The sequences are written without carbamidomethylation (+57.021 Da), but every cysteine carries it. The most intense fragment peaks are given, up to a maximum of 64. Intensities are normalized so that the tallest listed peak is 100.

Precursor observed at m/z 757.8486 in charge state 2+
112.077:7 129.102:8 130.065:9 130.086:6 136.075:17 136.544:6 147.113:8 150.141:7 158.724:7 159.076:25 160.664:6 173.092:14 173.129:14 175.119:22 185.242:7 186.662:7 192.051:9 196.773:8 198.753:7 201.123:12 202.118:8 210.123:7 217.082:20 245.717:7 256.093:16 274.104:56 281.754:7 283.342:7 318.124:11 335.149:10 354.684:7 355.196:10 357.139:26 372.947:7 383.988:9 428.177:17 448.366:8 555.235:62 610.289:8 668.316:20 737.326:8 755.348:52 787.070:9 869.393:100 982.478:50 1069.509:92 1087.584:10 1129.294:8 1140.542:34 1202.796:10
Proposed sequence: TGDTASLNSLGYCR (99%)
Modified residues: only the fixed ones | Elemental formula: C61H99N19O24S | Monoisotopic mass: 1513.6831 Da | Explained intensity: 74% | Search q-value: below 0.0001 | Taxon: Dicentrarchus labrax | Stretches of unproven order: T1-G2, G11-Y12
Labelled peaks:
112.077 7 ?
129.102 8 ?
130.065 9 ?
130.086 6 ?
136.075 17 imm. Y
136.544 6 ?
147.113 8 ?
150.141 7 ?
158.724 7 ?
159.076 25 b2
160.664 6 ?
173.092 14 int TA
173.129 14 int SL-CO
175.119 22 y1
185.242 7 ?
186.662 7 ?
192.051 9 ?
196.773 8 ?
198.753 7 ?
201.123 12 int SL
202.118 8 ?
210.123 7 ?
217.082 20 int DT
245.717 7 ?
256.093 16 b3-H2O
274.104 56 b3
281.754 7 ?
283.342 7 ?
318.124 11 y2-NH3
335.149 10 y2
354.684 7 ?
355.196 10 ?
357.139 26 b4-H2O
372.947 7 ?
383.988 9 ?
428.177 17 b5-H2O
448.366 8 ?
555.235 62 y4
610.289 8 ?
668.316 20 y5
737.326 8 ?
755.348 52 y6
787.070 9 ?
869.393 100 y7
982.478 50 y8
1069.509 92 y9
1087.584 10 ?
1129.294 8 ?
1140.542 34 y10
1202.796 10 ?

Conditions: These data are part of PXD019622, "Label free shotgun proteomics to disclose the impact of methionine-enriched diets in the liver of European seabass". The sample originates from Dicentrarchus labrax. Sample conditions: material: liver; time: 85 days of feeding. Digestion was done with trypsin. Acquired on Q Exactive.